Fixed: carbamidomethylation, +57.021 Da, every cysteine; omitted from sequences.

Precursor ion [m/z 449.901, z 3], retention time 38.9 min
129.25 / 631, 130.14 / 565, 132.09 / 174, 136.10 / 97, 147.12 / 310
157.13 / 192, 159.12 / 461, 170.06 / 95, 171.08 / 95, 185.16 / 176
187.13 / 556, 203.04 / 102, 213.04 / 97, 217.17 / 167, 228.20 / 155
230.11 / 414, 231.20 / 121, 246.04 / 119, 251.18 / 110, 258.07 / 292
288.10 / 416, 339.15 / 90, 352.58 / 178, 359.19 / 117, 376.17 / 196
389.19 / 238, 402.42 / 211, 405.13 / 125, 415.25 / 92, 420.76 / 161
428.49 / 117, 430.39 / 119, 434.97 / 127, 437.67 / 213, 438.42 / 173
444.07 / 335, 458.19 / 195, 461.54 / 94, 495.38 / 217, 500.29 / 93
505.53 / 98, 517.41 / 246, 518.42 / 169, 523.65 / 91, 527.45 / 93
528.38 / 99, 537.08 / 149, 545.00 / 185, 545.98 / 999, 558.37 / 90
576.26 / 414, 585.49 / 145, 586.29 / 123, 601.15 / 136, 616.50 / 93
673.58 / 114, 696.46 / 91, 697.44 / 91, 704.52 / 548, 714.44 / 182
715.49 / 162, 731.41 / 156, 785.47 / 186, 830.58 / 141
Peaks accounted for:
- y1 +K, 147.12
- y4 +TGA, 376.17
- y6 +AE, 576.26
- y7 +K, 704.52
- y7(2+), 352.58
- y8(2+) +V, 402.42
- y9(2+) +A, 437.67
- y10(2+) +D, 495.38
- y11(2+) +T, 545.98
- b2 +AW, 258.07
- a2, 230.11
- b3 or y4-NH3, 359.19
- parent-H2O(3+), 444.07
- Imm-W, 159.12
Best match: AWTDAVKAETGAK (confidence 99%)
Calculated monoisotopic mass: 1346.6830 Da | Cleavages seen: 8 of 12 | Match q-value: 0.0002 | Protein's organism: Methylorubrum extorquens | Residues whose order the peaks leave open: A1-W2, A8-E9, T10-A12

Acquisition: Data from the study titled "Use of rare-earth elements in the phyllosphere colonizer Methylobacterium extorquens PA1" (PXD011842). The sample originates from Methylorubrum extorquens PA1. Sample conditions: strain: PA1; material: bacterial cells. enzyme=trypsin. Mass spectrometer Orbitrap Fusion, fragmentation HCD. Fragment m/z values are accurate only to about 0.5.